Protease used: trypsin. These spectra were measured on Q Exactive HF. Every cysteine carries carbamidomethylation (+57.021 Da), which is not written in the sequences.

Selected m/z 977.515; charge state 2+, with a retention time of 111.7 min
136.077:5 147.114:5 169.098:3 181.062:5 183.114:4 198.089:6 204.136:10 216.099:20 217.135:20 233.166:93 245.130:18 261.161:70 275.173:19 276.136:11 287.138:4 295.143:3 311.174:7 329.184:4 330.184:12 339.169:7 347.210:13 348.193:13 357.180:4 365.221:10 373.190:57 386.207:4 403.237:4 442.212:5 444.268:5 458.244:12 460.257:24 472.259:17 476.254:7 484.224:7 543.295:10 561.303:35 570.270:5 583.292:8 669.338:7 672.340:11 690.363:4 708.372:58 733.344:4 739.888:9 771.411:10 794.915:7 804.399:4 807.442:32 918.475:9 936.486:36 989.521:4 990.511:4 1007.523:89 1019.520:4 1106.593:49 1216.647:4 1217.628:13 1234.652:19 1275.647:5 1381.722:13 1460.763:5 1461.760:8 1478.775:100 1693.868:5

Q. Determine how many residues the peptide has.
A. 18 residues.

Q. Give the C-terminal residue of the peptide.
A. K, that is, lysine.

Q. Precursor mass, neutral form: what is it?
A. Evaluating 2 × (m/z − 1.00728) gives 1953.015 Da.

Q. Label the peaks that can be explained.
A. 147.114 is y1, 204.136 is y2, 275.173 is y3, 403.237 is y4, 460.257 is y5, 561.303 is y6, 708.372 is y7, 807.442 is y8, 936.486 is y9, 1007.523 is y10, 1106.593 is y11, 1234.652 is y12, 1381.722 is y13, 1478.775 is y14, 739.888 is y14^2+, 1693.868 is y16, 261.161 is b2, 348.193 is b3, 476.254 is b4, 386.207 is y4-NH3, 543.295 is y6-H2O, 690.363 is y7-H2O, 918.475 is y9-H2O, 989.521 is y10-H2O, 1216.647 is y12-H2O, 1217.628 is y12-NH3, 1460.763 is y14-H2O, 1461.760 is y14-NH3, 794.915 is y15-H2O^2+, 330.184 is b3-H2O, 458.244 is b4-H2O, 233.166 is a2, 198.089 is internal-SQ-H2O, 216.099 is internal-SQ, 217.135 is internal-PF-CO, 245.130 is internal-PF, 276.136 is internal-FQ, 287.138 is internal-TGQ, 311.174 is internal-LSQ-H2O, 329.184 is internal-LSQ, 373.190 is internal-QPF, 472.259 is internal-PFQV, 672.340 is internal-PFQVAE

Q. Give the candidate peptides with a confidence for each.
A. FLSQPFQVAEVFTGQAGK 0.99